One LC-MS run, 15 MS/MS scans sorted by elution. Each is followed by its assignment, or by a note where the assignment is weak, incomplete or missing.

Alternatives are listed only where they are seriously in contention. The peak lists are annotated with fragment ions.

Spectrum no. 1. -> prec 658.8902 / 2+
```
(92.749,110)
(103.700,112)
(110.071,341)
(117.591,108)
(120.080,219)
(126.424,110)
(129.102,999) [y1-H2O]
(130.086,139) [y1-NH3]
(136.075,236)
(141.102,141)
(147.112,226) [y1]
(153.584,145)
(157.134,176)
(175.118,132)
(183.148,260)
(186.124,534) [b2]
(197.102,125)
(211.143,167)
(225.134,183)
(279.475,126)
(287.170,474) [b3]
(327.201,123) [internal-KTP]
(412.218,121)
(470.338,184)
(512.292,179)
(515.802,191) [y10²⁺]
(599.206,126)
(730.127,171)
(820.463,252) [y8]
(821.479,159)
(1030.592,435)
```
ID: GKTPLTSIATSLK
Estimated probability: 0.75

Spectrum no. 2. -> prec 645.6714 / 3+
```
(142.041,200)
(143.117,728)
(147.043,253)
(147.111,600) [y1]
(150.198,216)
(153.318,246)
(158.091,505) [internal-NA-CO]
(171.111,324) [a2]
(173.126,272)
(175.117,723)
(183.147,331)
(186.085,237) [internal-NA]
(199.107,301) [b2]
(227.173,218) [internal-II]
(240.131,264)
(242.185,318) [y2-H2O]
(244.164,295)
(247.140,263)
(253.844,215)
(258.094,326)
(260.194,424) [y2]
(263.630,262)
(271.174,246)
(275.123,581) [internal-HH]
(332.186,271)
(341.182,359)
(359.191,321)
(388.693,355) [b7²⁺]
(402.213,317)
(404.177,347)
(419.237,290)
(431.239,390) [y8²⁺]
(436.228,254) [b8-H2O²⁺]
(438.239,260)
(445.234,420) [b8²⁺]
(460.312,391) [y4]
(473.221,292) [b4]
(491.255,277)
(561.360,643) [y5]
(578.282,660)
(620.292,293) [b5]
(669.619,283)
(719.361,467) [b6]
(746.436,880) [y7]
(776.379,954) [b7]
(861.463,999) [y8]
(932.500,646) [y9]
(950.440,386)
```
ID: TPHHFVGINADGQTSIIK
Estimated probability: 0.99

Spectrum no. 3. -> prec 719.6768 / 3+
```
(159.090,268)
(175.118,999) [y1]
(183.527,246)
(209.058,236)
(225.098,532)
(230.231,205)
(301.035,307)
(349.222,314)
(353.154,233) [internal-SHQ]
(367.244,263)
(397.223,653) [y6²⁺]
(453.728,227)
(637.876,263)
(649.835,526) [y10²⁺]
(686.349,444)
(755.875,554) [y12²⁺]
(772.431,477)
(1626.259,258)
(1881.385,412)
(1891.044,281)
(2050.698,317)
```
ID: FFSHQPDLNYDHPDLRR
Estimated probability: 0.90

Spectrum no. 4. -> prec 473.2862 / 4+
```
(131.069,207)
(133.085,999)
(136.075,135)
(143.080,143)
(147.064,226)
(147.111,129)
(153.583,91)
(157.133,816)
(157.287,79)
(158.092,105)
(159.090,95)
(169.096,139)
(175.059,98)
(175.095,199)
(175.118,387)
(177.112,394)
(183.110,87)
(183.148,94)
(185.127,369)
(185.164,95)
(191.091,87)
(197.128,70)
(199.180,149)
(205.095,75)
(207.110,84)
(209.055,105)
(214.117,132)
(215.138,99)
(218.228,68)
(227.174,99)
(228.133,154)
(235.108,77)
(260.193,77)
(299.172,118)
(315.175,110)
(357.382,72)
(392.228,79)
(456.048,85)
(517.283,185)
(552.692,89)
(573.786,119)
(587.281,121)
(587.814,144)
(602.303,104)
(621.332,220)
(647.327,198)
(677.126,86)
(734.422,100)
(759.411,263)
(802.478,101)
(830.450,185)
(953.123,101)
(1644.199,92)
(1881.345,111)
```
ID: not identified

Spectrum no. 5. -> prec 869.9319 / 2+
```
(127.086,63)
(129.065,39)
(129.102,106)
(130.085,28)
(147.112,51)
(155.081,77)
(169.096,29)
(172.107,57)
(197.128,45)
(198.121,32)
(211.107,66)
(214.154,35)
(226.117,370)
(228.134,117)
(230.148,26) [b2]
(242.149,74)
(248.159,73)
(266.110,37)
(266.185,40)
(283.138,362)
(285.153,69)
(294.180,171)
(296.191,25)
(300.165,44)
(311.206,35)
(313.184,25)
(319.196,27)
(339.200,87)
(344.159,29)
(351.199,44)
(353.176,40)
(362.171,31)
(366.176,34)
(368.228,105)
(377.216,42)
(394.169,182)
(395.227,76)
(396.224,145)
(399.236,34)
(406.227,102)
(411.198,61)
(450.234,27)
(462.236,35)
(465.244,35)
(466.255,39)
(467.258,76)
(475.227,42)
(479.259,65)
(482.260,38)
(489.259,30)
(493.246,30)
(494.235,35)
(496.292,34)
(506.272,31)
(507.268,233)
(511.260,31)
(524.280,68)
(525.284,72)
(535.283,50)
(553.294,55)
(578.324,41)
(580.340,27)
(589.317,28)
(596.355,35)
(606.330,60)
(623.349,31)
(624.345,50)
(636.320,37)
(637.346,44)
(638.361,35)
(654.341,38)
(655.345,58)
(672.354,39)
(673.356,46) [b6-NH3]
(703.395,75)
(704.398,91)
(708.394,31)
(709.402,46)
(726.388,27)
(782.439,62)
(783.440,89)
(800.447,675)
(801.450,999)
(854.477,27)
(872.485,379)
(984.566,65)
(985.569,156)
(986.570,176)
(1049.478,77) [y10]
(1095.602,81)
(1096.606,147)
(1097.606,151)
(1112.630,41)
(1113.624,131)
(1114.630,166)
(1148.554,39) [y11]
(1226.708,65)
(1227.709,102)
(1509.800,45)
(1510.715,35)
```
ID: TKPTYVGGMLEMANAR
Estimated probability: 0.60

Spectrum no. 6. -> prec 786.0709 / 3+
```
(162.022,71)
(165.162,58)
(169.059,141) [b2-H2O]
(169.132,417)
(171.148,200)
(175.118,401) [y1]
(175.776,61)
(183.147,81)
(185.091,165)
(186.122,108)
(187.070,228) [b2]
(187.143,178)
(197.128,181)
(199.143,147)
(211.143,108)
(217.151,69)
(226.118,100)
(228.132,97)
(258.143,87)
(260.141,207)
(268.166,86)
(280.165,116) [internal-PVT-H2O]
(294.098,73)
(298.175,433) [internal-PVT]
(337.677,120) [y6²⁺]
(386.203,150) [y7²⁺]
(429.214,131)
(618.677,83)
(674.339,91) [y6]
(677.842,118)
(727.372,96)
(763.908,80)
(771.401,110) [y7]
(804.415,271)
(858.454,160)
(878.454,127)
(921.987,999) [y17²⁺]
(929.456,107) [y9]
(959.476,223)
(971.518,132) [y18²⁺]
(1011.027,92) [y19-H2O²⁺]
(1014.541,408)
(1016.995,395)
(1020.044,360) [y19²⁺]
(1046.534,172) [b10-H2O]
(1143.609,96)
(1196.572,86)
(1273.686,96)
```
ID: EGMPVPVTRPYSIASPPSISDR
Estimated probability: 0.90

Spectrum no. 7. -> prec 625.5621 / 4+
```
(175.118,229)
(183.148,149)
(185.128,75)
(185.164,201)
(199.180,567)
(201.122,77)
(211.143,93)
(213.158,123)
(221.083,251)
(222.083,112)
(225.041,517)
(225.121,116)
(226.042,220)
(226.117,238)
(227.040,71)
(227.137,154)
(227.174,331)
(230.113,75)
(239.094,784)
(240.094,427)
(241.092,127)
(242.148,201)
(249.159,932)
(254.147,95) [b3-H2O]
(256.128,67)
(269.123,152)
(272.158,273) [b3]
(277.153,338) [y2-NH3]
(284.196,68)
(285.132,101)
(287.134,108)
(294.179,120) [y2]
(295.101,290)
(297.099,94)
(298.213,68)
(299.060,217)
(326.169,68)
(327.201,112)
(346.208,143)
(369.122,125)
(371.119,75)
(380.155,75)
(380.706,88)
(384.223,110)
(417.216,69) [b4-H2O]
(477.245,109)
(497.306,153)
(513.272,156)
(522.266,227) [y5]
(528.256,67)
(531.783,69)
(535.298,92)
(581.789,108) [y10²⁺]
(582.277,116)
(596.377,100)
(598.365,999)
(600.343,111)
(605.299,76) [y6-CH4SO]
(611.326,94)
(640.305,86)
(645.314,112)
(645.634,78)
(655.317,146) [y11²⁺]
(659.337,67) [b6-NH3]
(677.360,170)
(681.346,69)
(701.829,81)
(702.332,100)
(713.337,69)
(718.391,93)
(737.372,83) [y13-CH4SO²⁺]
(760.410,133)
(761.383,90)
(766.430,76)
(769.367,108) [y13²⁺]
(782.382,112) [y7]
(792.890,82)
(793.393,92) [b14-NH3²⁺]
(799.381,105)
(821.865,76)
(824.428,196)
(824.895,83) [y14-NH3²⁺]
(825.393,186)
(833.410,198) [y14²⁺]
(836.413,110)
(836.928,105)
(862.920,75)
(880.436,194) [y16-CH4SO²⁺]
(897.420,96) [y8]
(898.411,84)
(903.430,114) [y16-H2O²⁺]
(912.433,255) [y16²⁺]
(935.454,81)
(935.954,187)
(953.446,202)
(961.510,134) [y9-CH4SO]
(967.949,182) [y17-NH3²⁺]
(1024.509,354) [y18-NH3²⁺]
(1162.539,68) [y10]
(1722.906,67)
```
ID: SAIYLQGTQLDFHKDLM(ox)GGNFK
Estimated probability: 0.90

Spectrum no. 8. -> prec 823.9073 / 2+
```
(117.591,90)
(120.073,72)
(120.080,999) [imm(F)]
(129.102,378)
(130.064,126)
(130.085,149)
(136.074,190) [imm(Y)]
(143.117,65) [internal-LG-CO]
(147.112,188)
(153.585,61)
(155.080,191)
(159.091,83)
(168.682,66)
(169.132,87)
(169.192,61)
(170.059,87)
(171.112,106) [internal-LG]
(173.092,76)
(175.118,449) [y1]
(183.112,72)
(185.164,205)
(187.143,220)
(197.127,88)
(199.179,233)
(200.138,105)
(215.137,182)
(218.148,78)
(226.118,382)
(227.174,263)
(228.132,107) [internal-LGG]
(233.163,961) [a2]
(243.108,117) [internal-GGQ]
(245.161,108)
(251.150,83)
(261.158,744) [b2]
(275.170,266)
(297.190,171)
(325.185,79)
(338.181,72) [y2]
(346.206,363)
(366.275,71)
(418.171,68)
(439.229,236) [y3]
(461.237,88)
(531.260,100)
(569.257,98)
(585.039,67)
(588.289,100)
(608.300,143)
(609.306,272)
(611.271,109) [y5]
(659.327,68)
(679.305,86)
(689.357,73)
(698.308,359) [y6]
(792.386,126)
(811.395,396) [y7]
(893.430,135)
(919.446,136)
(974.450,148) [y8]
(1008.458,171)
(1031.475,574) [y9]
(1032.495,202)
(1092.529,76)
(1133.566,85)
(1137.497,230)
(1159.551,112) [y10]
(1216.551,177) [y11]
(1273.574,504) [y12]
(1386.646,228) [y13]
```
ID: LFLGGQGYLSGDTYR
Estimated probability: 0.99
Likely interfering peptide: IAPGAVEDTLAAC(cam)MAR (2+, m/z 823.40): y7 792.386, y8 893.430, y9 1008.458, y10 1137.497

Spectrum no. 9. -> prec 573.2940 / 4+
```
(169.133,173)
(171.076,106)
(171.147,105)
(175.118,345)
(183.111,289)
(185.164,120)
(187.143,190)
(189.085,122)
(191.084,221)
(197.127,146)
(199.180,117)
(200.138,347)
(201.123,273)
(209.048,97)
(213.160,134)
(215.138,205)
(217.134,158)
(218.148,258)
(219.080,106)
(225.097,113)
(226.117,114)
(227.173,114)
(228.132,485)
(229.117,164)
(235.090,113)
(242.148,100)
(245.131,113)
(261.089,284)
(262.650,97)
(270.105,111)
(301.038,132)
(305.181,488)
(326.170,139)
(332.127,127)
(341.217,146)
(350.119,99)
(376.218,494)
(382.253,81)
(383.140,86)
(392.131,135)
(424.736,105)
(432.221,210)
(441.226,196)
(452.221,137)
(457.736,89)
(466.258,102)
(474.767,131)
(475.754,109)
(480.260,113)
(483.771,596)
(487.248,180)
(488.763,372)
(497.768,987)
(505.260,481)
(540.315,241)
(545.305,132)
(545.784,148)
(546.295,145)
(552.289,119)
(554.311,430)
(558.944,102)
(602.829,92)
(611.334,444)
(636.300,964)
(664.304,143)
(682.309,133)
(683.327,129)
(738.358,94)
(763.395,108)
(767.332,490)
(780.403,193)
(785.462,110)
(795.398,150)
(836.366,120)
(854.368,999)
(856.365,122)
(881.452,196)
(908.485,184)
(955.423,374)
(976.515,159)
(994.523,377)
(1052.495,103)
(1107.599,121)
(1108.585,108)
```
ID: unassigned

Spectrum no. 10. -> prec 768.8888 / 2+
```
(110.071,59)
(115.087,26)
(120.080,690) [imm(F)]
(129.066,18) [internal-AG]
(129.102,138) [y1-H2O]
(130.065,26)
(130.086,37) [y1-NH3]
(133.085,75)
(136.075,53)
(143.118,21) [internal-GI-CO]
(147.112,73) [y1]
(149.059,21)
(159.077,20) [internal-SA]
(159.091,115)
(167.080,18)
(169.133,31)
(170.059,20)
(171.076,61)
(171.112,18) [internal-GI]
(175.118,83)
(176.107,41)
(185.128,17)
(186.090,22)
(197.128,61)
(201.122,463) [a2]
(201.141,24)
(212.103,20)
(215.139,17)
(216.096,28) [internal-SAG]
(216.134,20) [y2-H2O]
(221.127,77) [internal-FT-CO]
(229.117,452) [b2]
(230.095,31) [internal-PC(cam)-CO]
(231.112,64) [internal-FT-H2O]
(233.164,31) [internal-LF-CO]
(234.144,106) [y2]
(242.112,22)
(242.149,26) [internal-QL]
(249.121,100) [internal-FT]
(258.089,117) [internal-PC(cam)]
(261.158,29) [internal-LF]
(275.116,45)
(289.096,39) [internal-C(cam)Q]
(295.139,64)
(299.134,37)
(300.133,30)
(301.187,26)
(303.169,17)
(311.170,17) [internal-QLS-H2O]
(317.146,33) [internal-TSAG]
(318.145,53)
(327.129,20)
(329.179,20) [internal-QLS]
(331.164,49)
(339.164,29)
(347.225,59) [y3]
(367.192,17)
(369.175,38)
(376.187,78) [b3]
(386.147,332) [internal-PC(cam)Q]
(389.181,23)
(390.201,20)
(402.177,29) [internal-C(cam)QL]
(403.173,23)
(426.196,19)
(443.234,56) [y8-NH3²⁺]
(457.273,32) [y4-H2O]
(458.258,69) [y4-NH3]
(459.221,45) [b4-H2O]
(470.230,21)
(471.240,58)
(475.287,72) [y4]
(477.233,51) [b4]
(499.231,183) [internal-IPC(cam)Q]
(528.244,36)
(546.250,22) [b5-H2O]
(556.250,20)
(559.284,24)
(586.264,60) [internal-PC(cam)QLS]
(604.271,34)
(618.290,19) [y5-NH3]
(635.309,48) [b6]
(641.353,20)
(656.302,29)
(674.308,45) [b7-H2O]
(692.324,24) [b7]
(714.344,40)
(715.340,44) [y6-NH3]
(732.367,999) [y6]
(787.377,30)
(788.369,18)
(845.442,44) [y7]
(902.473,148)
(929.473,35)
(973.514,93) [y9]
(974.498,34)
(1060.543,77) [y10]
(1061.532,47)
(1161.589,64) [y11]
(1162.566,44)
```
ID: DLFTSAGIPC(cam)QLSK
Estimated probability: 0.99

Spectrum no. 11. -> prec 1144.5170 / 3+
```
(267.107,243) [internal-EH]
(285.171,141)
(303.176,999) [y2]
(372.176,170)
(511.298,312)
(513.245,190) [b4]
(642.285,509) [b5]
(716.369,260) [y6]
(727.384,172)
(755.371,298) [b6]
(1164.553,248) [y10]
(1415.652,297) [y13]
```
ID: VFEHELQSC(cam)LFSC(cam)IHEGGHGLYDQGLDQR
Estimated probability: 0.90

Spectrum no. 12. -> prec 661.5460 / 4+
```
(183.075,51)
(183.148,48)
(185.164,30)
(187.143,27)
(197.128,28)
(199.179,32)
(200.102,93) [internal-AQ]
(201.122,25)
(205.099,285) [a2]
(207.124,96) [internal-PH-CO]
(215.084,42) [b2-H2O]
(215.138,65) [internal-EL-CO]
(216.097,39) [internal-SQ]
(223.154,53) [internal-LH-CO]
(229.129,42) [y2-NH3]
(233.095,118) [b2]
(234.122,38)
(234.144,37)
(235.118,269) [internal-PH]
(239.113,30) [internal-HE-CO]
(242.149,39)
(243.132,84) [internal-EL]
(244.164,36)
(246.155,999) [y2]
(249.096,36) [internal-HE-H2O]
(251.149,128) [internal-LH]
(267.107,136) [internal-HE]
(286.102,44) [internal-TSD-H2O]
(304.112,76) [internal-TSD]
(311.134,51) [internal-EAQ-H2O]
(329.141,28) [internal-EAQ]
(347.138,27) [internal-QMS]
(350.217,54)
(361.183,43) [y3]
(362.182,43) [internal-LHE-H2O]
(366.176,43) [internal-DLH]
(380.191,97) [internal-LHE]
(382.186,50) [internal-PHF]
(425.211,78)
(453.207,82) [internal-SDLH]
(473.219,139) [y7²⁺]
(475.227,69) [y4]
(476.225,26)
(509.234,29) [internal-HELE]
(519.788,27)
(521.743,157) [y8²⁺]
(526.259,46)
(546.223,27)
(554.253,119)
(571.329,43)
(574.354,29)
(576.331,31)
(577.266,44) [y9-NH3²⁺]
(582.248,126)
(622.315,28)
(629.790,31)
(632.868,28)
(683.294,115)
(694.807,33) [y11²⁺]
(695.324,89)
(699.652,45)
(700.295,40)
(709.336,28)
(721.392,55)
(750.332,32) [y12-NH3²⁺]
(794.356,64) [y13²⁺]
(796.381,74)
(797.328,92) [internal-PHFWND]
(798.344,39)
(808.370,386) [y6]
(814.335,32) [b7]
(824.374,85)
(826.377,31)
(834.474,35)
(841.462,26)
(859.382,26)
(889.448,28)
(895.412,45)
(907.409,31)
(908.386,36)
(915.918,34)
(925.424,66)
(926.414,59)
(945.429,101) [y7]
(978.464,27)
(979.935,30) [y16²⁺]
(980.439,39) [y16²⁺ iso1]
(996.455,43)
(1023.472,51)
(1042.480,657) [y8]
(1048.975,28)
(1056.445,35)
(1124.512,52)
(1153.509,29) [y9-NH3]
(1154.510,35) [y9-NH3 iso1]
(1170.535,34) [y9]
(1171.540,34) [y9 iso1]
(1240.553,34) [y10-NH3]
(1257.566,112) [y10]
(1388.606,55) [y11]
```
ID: MTSDLHELEAQMSQPHFWNDAR
Estimated probability: 0.99

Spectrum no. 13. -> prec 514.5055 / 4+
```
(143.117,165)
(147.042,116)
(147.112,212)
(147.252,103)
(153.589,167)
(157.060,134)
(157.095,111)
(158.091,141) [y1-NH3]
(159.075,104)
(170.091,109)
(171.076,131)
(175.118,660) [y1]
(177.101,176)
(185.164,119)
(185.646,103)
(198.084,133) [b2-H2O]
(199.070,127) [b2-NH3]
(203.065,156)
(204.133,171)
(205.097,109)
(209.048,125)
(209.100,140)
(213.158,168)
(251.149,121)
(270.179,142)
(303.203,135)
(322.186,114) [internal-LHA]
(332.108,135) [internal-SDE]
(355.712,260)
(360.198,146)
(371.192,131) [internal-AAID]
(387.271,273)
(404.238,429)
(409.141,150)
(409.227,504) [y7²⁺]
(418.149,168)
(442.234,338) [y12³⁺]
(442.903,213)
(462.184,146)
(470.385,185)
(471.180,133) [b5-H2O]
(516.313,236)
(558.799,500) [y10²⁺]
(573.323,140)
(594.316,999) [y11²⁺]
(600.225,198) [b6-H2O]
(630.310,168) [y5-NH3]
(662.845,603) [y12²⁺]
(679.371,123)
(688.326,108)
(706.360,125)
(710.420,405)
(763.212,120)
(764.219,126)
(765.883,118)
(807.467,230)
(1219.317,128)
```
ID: QSASDELHAAIDAVMANRR
Estimated probability: 0.90

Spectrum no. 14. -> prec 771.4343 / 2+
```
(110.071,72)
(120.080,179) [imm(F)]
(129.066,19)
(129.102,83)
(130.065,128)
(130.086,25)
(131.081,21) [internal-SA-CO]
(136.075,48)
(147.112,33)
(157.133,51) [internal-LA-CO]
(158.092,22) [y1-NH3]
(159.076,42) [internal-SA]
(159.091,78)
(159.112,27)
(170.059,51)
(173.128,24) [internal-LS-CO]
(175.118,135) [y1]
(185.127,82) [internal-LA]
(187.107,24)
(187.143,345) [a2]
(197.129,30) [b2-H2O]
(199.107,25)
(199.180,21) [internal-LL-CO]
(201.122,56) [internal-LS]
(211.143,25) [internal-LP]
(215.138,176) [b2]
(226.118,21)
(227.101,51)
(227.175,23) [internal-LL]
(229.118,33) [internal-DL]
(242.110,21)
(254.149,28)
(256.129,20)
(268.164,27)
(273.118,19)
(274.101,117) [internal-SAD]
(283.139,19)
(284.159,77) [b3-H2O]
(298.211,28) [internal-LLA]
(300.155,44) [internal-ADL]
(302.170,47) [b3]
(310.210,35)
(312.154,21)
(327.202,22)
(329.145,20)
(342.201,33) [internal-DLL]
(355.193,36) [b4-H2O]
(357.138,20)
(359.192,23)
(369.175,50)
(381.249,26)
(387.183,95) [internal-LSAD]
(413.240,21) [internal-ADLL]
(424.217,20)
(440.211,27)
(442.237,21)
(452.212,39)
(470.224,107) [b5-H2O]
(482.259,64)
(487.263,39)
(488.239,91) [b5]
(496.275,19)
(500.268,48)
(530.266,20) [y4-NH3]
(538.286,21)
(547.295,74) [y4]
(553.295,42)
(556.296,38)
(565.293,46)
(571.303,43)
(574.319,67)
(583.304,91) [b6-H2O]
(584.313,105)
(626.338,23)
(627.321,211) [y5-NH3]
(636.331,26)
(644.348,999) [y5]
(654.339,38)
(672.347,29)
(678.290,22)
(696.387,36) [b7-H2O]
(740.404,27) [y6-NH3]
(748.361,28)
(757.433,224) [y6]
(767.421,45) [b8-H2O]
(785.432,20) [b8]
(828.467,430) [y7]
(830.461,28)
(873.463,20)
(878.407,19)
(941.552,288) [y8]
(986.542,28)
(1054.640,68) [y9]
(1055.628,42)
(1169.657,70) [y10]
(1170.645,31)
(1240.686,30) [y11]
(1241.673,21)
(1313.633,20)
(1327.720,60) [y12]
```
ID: TLSADLLALPPFQR
Estimated probability: 0.99

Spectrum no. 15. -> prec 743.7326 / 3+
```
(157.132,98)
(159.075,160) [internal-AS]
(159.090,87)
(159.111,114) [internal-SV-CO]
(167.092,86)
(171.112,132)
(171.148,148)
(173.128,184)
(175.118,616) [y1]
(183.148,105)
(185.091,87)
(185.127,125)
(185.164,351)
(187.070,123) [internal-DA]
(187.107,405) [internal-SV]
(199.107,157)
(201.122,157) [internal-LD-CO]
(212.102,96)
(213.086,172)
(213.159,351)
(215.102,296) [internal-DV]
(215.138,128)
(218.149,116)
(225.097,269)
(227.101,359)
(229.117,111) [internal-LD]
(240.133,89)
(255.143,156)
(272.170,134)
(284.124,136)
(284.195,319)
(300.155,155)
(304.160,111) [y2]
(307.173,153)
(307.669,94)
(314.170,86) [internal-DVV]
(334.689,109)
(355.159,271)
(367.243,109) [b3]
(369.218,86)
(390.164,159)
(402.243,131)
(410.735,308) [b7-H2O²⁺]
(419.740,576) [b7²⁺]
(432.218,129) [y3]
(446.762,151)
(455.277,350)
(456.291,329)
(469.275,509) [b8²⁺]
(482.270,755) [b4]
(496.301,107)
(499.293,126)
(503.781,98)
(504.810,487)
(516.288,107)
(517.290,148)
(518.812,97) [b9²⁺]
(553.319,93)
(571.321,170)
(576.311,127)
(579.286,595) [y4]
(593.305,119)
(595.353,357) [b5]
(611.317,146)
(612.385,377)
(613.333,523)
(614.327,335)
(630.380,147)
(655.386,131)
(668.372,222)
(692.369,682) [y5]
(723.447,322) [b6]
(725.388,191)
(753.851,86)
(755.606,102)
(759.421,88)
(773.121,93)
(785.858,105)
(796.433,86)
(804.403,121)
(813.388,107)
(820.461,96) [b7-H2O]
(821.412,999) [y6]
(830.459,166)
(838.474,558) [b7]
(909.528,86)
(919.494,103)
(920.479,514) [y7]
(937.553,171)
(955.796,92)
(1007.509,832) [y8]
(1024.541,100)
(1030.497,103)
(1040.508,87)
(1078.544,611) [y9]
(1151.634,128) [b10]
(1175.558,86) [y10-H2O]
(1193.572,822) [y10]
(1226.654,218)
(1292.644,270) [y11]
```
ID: RPLDLKDVVDASVEIFQER
Estimated probability: 0.99
Likely interfering peptide: VLAVFPEYLTPEQKQPDALAELGELAK (4+, m/z 743.15): b2 213.159, y2 218.149, b3 284.195, y6 630.380, y7 759.421, y8 830.459, b8 919.494, y12 1226.654

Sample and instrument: Taxonomy: Nitrospira moscoviensis. Sample conditions: run type: fraction series; strain: M-1; genome: NZ_CP011801.1; material: cells; medium: NOB mineral salts medium with nitrite; setting: membrane bioreactor, steady state; extract: soluble protein fraction, high pH reversed-phase fractionated; fraction: high pH fraction 6. The protein sample was treated with trypsin for digestion. Instrument of acquisition: Q Exactive.